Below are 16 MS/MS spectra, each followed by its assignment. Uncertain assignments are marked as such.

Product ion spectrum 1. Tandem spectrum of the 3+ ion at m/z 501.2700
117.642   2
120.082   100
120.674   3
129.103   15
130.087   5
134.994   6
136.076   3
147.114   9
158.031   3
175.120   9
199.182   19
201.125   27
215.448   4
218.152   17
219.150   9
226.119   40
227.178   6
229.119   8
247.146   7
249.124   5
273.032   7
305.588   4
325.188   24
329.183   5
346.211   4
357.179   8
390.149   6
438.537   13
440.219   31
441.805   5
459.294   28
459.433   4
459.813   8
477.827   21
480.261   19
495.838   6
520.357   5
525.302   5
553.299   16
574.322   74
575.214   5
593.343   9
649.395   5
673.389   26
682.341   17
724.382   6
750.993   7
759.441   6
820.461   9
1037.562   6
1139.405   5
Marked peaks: 147.114 is y1+ +K, 218.152 is y2+ +A, 346.211 is y3+ +Q, 459.294 is y4+ +L, 574.322 is y5+ +D, 673.389 is y6+ +V, 820.461 is y7+ +F, 226.119 is b2+ +PQ, 325.188 is b3+ +V, 440.219 is b4+ +D, 553.299 is b5+ +L, 682.341 is b6+ +E, 129.103 is y1-H2O+, 130.087 is y1-NH3+, 201.125 is y2-NH3+, 329.183 is y3-NH3+, 525.302 is a5+, 219.150 is int FV-CO, 229.119 is int DL, 247.146 is int FV, 357.179 is int DLQ, 120.082 is imm F
Best match: PQVDLEFVDLQAK
Match confidence: 99%
Error: +3.8 ppm

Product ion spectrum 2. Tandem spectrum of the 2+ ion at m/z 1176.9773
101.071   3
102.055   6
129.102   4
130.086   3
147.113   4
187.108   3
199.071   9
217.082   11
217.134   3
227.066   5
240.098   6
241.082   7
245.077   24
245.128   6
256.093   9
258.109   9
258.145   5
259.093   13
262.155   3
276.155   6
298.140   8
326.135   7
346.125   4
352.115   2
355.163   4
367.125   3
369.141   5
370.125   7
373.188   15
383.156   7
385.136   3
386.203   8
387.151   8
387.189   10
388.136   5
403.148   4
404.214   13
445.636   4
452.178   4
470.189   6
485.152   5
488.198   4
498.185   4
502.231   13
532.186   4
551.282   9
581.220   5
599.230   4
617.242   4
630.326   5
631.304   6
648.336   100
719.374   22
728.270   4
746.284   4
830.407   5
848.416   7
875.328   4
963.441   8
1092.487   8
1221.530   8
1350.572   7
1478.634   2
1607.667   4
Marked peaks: 147.113 is y1+ +K, 276.155 is y2+ +E, 404.214 is y3+ +Q, 551.282 is y4+ +F, 648.336 is y5+ +P, 719.374 is y6+ +A, 848.416 is y7+ +E, 963.441 is y8+ +D, 1092.487 is y9+ +E, 1221.530 is y10+ +E, 1350.572 is y11+ +E, 1478.634 is y12+ +Q, 1607.667 is y13+ +E, 245.077 is b2+ +ED, 488.198 is b5+ +VGS, 617.242 is b6+ +E, 746.284 is b7+ +E, 875.328 is b8+ +E, 129.102 is y1-H2O+, 130.086 is y1-NH3+, 258.145 is y2-H2O+, 386.203 is y3-H2O+, 387.189 is y3-NH3+, 630.326 is y5-H2O+, 631.304 is y5-NH3+, 830.407 is y7-H2O+, 227.066 is b2-H2O+, 326.135 is b3-H2O+, 383.156 is b4-H2O+, 470.189 is b5-H2O+, 599.230 is b6-H2O+, 728.270 is b7-H2O+, 102.055 is a1+, 217.082 is a2+, 217.134 is int PF-CO, 240.098 is int EQ-H2O, 241.082 is int EE-H2O, 245.128 is int PF, 258.109 is int EQ, 259.093 is int EE, 298.140 is int EAP, 346.125 is int SEE, 369.141 is int EEQ-H2O, 370.125 is int EEE-H2O, 373.188 is int PFQ, 387.151 is int EEQ, 388.136 is int EEE, 403.148 is int GSEE, 502.231 is int PFQE, 101.071 is imm Q
Best match: EDVGSEEEQEEEDEAPFQEK
Match confidence: 99%
Error: -0.0 ppm

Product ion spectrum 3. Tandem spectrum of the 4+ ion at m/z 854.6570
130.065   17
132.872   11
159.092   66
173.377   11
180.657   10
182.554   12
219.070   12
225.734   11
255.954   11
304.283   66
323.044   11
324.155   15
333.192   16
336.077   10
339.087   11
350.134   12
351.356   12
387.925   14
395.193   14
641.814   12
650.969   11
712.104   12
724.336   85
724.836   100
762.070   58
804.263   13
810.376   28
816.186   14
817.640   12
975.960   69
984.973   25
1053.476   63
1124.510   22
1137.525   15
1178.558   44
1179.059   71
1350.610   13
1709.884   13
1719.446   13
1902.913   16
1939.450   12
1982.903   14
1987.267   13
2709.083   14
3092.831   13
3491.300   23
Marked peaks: 333.192 is y2+ +WK, 810.376 is y6+, 1053.476 is y8+ +GW, 1124.510 is y9+ +A, 1350.610 is y11+ +PE, 724.336 is y12++ +P, 1178.558 is y20++, 984.973 is b17++, 975.960 is b17-H2O++, 324.155 is int EPP, 350.134 is int DYA, 395.193 is int PPEA, 159.092 is imm W, 724.836 is y12++ M+1, 1179.059 is y20++ M+1
Best match: (+43.01)-DSARKGSWEPWSRPVGEPPEAGWDYAQWK
Match confidence: 90%
Error: +5.3 ppm

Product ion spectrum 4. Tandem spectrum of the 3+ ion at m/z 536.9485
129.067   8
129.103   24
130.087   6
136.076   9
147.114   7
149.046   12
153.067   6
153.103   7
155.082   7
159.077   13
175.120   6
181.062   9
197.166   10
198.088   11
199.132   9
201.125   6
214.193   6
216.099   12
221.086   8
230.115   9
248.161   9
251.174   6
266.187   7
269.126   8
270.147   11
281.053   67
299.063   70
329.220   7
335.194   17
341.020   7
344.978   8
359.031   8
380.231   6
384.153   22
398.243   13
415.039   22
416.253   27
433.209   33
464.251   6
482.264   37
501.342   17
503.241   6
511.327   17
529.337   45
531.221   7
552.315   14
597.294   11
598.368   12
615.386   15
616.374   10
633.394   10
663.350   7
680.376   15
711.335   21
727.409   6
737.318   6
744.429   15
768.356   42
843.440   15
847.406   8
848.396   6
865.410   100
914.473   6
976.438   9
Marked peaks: 147.114 is y1+ +K, 248.161 is y2+ +T, 335.194 is y3+ +S, 482.264 is y4+ +F, 597.294 is y5+ +D, 711.335 is y6+ +N, 768.356 is y7+ +G, 865.410 is y8+ +P, 433.209 is y8++, 329.220 is b3+ +KIS, 416.253 is b4+ +S, 529.337 is b5+ +I, 616.374 is b6+ +S, 744.429 is b7+ +Q, 129.103 is y1-H2O+, 130.087 is y1-NH3+, 464.251 is y4-H2O+, 847.406 is y8-H2O+, 976.438 is y9-NH3+, 398.243 is b4-H2O+, 511.327 is b5-H2O+, 727.409 is b7-NH3+, 214.193 is a2+, 501.342 is a5+, 155.082 is int PG, 198.088 is int SQ-H2O, 201.125 is int IS, 216.099 is int SQ, 269.126 is int PGN, 384.153 is int PGND, 531.221 is int PGNDF
Best match: KISSISQPGNDFSTK
Match confidence: 99%
Error: +5.1 ppm

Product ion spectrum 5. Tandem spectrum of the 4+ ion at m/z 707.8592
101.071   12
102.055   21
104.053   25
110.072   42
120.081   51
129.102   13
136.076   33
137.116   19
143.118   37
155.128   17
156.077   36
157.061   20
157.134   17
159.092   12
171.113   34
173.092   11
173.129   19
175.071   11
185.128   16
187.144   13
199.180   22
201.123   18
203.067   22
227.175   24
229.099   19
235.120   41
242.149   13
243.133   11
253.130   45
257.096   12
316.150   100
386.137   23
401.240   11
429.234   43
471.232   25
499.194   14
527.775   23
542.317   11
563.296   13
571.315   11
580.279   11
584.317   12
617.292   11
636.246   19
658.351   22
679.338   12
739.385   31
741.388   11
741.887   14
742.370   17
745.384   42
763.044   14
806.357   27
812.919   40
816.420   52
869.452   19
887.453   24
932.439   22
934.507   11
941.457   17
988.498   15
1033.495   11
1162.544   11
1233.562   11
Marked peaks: 156.077 is y1+ +H, 253.130 is y2+ +P, 499.194 is y4+ +DM, 636.246 is y5+ +H, 806.357 is y7+ +GL, 1033.495 is y9+ +NL, 1162.544 is y10+ +E, 1233.562 is y11+ +A, 617.292 is y11++, 763.044 is y22+++, 203.067 is b2+ +SD, 316.150 is b3+ +L, 429.234 is b4+ +L, 542.317 is b5+ +L, 741.887 is b15++, 235.120 is y2-H2O+, 175.071 is a2+, 401.240 is a4+, 242.149 is int AGL, 102.055 is imm E, 104.053 is imm M, 110.072 is imm H
Best match: SDLLLPHAHALDAAGLAENLGLHDMPH
Match confidence: 99%
Error: +0.1 ppm

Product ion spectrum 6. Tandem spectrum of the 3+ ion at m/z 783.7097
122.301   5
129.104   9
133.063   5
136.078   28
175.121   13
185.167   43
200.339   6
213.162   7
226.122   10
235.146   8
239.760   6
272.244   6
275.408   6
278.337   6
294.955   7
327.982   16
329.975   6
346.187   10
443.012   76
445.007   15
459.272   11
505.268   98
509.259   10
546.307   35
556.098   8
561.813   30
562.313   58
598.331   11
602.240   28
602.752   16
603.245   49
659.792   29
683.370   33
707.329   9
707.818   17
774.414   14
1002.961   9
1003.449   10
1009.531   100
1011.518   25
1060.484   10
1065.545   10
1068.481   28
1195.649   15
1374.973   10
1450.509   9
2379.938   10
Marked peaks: 175.121 is y1+ +R, 346.187 is y3+ +GN, 459.272 is y4+ +L, 546.307 is y5+ +S, 683.370 is y6+ +H, 1009.531 is y9+ +PQT, 505.268 is y9++, 561.813 is y10++ +L, 136.078 is imm Y
Best match: (+43.01)-YKSIC(+57.02)SLGC(+57.02)DLPQTHSLGNR
Match confidence: 90%
Error: +3.0 ppm

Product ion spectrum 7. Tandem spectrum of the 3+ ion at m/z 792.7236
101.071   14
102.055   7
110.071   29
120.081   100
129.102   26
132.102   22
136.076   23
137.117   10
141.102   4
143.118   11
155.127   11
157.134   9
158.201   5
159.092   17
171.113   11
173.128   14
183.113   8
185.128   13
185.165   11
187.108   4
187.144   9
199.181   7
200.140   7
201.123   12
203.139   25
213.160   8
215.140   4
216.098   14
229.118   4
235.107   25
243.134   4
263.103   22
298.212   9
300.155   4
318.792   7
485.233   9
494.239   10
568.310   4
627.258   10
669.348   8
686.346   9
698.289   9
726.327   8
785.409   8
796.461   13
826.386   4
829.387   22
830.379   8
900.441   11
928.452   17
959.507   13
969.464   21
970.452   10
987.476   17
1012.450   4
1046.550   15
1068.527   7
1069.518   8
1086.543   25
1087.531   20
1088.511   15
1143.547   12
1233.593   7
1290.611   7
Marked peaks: 132.102 is y1+ +L, 203.139 is y2+ +A, 568.310 is y5+ +HLD, 669.348 is y6+ +T, 829.387 is y7+ +C(+57.02), 928.452 is y8+ +V, 1143.547 is y10+ +SQ, 1290.611 is y11+ +F, 686.346 is b7+, 785.409 is b8+ +V, 900.441 is b9+ +D, 987.476 is b10+ +S, 494.239 is b10++, 1086.543 is b11+ +V, 1233.593 is b12+ +F, 185.128 is y2-H2O+, 300.155 is y3-H2O+, 969.464 is b10-H2O+, 970.452 is b10-NH3+, 485.233 is b10-H2O++, 1068.527 is b11-H2O+, 1069.518 is b11-NH3+, 187.108 is int SV, 201.123 is int LD-CO, 216.098 is int SQ, 229.118 is int LD, 235.107 is int FS, 101.071 is imm Q, 102.055 is imm E, 110.071 is imm H, 120.081 is imm F
Best match: KVNAEGSVDSVFSQVC(+57.02)THLDAL
Match confidence: 99%
Error: +2.6 ppm

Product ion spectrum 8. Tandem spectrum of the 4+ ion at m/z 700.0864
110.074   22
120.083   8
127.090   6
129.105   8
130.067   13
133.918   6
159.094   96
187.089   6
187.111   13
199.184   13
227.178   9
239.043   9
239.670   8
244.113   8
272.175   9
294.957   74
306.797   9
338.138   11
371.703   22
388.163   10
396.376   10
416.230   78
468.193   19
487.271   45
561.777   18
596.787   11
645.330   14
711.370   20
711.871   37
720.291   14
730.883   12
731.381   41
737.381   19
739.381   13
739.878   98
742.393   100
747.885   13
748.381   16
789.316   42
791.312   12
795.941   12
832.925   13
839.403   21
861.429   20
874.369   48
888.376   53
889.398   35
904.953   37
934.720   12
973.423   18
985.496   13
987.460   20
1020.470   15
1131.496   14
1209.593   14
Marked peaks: 272.175 is y2+ +PR, 416.230 is y4+ +GS, 487.271 is y5+ +A, 645.330 is y7+ +GT, 742.393 is y8+ +P, 371.703 is y8++, 985.496 is y10+ +NE, 561.777 is y11++ +H, 1209.593 is y12+ +S, 711.370 is y14++ +LV, 739.878 is y15++ +G, 832.925 is y16++ +W, 861.429 is y17++ +G, 904.953 is y18++ +S, 791.312 is b7+, 596.787 is y12-NH3++, 730.883 is y15-H2O++, 187.111 is int VS, 244.113 is int GW, 388.163 is int SGWG, 110.074 is imm H, 159.094 is imm W
Best match: (+42.01)-PHPGEAC(+57.02)VVSGWGLVSHNEPGTAGSPR
Match confidence: 90%
Error: +4.5 ppm

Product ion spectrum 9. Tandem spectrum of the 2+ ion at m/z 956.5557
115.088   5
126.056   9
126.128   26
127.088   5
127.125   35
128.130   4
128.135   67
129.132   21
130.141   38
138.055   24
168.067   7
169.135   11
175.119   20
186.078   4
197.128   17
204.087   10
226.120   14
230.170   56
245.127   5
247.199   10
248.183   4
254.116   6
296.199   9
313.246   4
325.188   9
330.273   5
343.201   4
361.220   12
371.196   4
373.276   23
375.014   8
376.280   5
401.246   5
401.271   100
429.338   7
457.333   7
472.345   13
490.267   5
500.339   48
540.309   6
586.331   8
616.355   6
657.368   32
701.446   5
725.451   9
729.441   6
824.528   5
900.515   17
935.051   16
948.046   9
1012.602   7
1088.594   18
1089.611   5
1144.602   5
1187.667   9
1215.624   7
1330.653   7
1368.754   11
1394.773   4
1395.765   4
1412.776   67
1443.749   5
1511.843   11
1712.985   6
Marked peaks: 175.119 is y1+ +R, 361.220 is y3+ +VS, 490.267 is y4+ +E, 900.515 is y8+, 1088.594 is y10+ +ST, 1187.667 is y11+ +V, 1412.776 is y13+ +PQ, 1511.843 is y14+ +V, 245.127 is y2-NH3+, 1394.773 is y13-H2O+, 1395.765 is y13-H2O+ M+1
Best match: (+43.01)-TKKVPQVSTPTLVEVSR
Match confidence: 90%
Error: +9.4 ppm

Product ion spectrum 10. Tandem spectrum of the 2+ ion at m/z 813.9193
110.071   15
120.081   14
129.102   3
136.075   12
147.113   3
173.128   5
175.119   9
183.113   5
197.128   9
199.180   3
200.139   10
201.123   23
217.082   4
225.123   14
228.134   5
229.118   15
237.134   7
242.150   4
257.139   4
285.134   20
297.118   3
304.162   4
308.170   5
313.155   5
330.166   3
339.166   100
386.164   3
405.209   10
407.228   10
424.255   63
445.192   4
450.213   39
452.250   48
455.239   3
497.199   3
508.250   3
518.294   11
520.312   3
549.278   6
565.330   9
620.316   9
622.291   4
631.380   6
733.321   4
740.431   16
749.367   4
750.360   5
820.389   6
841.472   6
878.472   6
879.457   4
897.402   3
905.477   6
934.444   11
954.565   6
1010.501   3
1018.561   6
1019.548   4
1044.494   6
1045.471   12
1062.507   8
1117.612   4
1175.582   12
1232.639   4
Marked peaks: 313.155 is y2+ +FF, 450.213 is y3+ +H, 549.278 is y4+ +V, 620.316 is y5+ +A, 749.367 is y6+ +E, 820.389 is y7+ +A, 934.444 is y8+ +N, 1062.507 is y9+ +Q, 1175.582 is y10+ +I, 225.123 is b2+ +(-17.03)-QL, 339.166 is b3+ +N, 452.250 is b4+ +I, 565.330 is b5+ +I, 878.472 is b8+ +QNA, 1044.494 is y9-H2O+, 1045.471 is y9-NH3+, 197.128 is a2+, 424.255 is a4+, 200.139 is int LN-CO, 228.134 is int LN, 237.134 is int VH, 242.150 is int IQ, 257.139 is int HF-CO, 285.134 is int HF, 308.170 is int AVH, 386.164 is int NAEA, 455.239 is int AVHF, 110.071 is imm H, 120.081 is imm F
Best match: (-17.03)-QLNIIQNAEAVHFF
Match confidence: 99%
Error: +2.4 ppm

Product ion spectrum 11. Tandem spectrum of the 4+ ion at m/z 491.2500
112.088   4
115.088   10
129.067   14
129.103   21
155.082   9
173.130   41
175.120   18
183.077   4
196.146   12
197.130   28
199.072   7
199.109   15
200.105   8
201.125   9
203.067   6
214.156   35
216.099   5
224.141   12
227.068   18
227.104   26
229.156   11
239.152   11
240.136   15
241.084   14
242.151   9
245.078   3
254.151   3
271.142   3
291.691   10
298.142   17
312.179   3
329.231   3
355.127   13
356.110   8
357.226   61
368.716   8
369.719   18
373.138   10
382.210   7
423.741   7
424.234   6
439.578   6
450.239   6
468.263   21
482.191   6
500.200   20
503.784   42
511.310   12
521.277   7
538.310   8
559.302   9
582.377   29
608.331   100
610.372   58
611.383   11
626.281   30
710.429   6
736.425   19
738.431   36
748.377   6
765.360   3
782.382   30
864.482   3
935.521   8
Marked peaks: 175.120 is y1+ +R, 312.179 is y2+ +H, 608.331 is y5+ +PQA, 736.425 is y6+ +K, 368.716 is y6++, 864.482 is y7+ +Q, 935.521 is y8+ +A, 468.263 is y8++, 503.784 is y9++ +A, 242.151 is b2+ +QI, 424.234 is y7-NH3++, 559.302 is y10-NH3++, 224.141 is b2-H2O+, 450.239 is b4-H2O+, 521.277 is b5-H2O+, 214.156 is a2+, 271.142 is int QAA, 298.142 is int PEA, 500.200 is int PEASD, 112.088 is imm R-NH3
Best match: QIPEASDSQAAQKPQAHR
Match confidence: 90%
Error: -0.3 ppm

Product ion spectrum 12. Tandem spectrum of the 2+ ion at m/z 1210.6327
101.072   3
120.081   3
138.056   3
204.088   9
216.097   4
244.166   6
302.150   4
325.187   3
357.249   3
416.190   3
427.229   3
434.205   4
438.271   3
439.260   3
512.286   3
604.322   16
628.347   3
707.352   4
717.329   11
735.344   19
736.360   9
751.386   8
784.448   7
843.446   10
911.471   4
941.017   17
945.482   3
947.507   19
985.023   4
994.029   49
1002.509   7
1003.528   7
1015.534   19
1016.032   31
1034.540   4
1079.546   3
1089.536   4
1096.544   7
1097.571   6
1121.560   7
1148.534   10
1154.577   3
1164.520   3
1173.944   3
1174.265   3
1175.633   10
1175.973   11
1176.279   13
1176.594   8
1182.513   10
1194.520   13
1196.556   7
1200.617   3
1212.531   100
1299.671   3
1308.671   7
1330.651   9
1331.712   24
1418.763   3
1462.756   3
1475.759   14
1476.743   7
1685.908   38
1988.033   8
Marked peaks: 604.322 is y6+, 751.386 is y7+ +F, 947.507 is y9+ +PV, 1034.540 is y10+ +S, 1121.560 is y11+ +S, 1331.712 is y13+ +PL, 1475.759 is y15+ +GS, 1685.908 is y17+ +PL, 843.446 is y17++, 994.029 is y20++ +PGF, 434.205 is b5+, 735.344 is b8+ +PGF, 945.482 is b10+ +PL, 1002.509 is b11+ +G, 1089.536 is b12+ +S, 1299.671 is b14+ +PL, 985.023 is y20-H2O++, 416.190 is b5-H2O+, 717.329 is b8-H2O+, 707.352 is a8+, 302.150 is int PGF, 512.286 is int PGFPL, 120.081 is imm F
Best match: TFGGAPGFPLGSPLSSPVFPRAGFG
Match confidence: 90%
Error: +7.6 ppm

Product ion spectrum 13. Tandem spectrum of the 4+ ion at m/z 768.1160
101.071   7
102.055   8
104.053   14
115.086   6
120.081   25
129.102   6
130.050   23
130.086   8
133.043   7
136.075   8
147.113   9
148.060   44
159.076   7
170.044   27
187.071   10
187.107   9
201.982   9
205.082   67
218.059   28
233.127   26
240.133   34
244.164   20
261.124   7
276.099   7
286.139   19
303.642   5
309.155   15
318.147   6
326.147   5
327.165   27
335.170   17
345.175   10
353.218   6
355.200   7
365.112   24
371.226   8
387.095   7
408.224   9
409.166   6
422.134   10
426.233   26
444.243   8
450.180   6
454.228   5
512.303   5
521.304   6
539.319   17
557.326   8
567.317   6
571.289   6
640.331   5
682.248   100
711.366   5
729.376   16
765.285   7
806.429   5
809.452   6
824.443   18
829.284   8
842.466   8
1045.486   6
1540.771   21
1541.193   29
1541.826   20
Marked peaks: 148.060 is y1+ +E, 205.082 is y2+ +G, 365.112 is y3+ +C(+57.02), 422.134 is y4+ +G, 682.248 is y6+ +PY, 829.284 is y7+ +M(+15.99), 159.076 is b2+ +AS, 345.175 is b4+ +VS, 444.243 is b5+ +V, 557.326 is b6+ +L, 729.376 is b8+ +GD, 842.466 is b9+ +I, 130.050 is y1-H2O+, 187.071 is y2-H2O+, 765.285 is y7-CH4SO+, 240.133 is b3-H2O+, 327.165 is b4-H2O+, 426.233 is b5-H2O+, 539.319 is b6-H2O+, 711.366 is b8-H2O+, 824.443 is b9-H2O+, 187.107 is int SV, 218.059 is int GC(+57.02), 233.127 is int PY-CO, 261.124 is int PY, 276.099 is int QM(+15.99), 286.139 is int LGD, 371.226 is int ILGS, 101.071 is imm Q, 102.055 is imm E, 104.053 is imm M, 133.043 is imm C(cam), 136.075 is imm Y
Best match: ASVSVLGDILGSAMQNTQNLLQM(+15.99)PYGC(+57.02)GE
Match confidence: 80%
Close rivals: ASVSVLGDILGSAM(+15.99)QNTQNLLQMPYGC(+57.02)GE, probability 10%
Too few site-determining ions to place the modification firmly.

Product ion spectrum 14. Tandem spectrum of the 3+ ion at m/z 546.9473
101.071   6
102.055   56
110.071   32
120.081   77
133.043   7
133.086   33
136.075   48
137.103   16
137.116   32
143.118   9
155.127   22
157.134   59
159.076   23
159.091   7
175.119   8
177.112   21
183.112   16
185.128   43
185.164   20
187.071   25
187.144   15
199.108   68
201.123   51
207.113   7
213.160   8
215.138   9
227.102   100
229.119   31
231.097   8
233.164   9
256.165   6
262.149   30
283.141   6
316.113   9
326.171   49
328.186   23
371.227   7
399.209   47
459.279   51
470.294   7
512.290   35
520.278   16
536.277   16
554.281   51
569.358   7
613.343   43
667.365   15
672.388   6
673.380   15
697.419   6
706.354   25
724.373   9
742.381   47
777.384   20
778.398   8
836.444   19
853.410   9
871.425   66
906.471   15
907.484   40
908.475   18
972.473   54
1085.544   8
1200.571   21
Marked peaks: 175.119 is y1+ +R, 262.149 is y2+ +S, 399.209 is y3+ +H, 512.290 is y4+ +L, 613.343 is y5+ +T, 742.381 is y6+ +E, 871.425 is y7+ +E, 972.473 is y8+ +T, 1085.544 is y9+ +I, 1200.571 is y10+ +D, 227.102 is b2+ +PE, 326.171 is b3+ +V, 554.281 is b5+ +LD, 667.365 is b6+ +I, 724.373 is y6-H2O+, 853.410 is y7-H2O+, 536.277 is b5-H2O+, 199.108 is a2+, 185.164 is int VL-CO, 187.144 is int IT-CO, 201.123 is int EV-CO, 213.160 is int VL, 215.138 is int IT, 229.119 is int EV, 231.097 is int TE, 328.186 is int VLD, 102.055 is imm E, 110.071 is imm H
Best match: PEVLDITEETLHSR
Match confidence: 99%
Error: -3.7 ppm

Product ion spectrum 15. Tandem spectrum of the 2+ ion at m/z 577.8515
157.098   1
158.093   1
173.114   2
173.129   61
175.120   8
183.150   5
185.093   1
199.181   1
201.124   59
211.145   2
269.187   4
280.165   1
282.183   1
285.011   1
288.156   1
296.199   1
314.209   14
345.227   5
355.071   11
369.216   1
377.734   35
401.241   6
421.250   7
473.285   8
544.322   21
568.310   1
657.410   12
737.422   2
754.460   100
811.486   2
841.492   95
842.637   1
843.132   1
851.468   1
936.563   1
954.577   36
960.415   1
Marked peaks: 175.120 is y1+ +R, 345.227 is y3+ +AV, 473.285 is y4+ +Q, 544.322 is y5+ +A, 657.410 is y6+ +L, 754.460 is y7+ +P, 377.734 is y7++, 841.492 is y8+ +S, 421.250 is y8++, 954.577 is y9+ +I, 201.124 is b2+ +SL, 314.209 is b3+ +I, 401.241 is b4+ +S, 158.093 is y1-NH3+, 369.216 is y7-NH3++, 936.563 is y9-H2O+, 296.199 is b3-H2O+, 173.129 is a2+, 157.098 is int SP-CO, 183.150 is int PL-CO, 185.093 is int SP, 211.145 is int PL, 282.183 is int PLA
Best match: SLISPLAQAVR
Match confidence: 99%
Error: +5.7 ppm

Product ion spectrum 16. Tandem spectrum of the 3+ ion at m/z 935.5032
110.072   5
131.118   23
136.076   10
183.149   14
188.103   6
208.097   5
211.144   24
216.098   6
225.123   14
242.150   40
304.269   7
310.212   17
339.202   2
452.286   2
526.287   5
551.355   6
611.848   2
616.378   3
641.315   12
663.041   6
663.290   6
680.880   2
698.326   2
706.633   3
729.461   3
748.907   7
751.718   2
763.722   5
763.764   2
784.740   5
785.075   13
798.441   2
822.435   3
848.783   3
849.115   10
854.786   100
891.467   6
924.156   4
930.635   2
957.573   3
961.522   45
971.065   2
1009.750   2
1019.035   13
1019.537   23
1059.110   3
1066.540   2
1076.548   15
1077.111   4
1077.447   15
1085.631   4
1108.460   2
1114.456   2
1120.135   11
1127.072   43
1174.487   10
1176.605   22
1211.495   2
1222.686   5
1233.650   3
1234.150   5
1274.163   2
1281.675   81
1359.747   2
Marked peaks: 616.378 is y5+, 729.461 is y6+ +I, 957.573 is y8+ +EV, 1085.631 is y9+ +Q, 1222.686 is y10+ +H, 611.848 is y10++, 1359.747 is y11+ +H, 748.907 is y12++ +H, 798.441 is y13++ +V, 961.522 is y16++ +PTQ, 1019.035 is y17++ +D, 1076.548 is y18++ +D, 1127.072 is y19++ +T, 1176.605 is y20++ +V, 822.435 is y21+++ +L, 1281.675 is y22++ +P, 854.786 is y22+++, 242.150 is b2+ +LQ, 339.202 is b3+ +P, 452.286 is b4+ +L, 551.355 is b5+ +V, 225.123 is b2-NH3+, 183.149 is int PL-CO, 211.144 is int PL, 310.212 is int PLV, 526.287 is int PLVTD, 641.315 is int PLVTDD, 110.072 is imm H, 1019.537 is y17++ M+1
Best match: LQPLVTDDPTQVHHHQEVILVQTR with an M+1 precursor
Match confidence: 90%

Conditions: Sample origin: Homo sapiens. How were the ions fragmented? By HCD.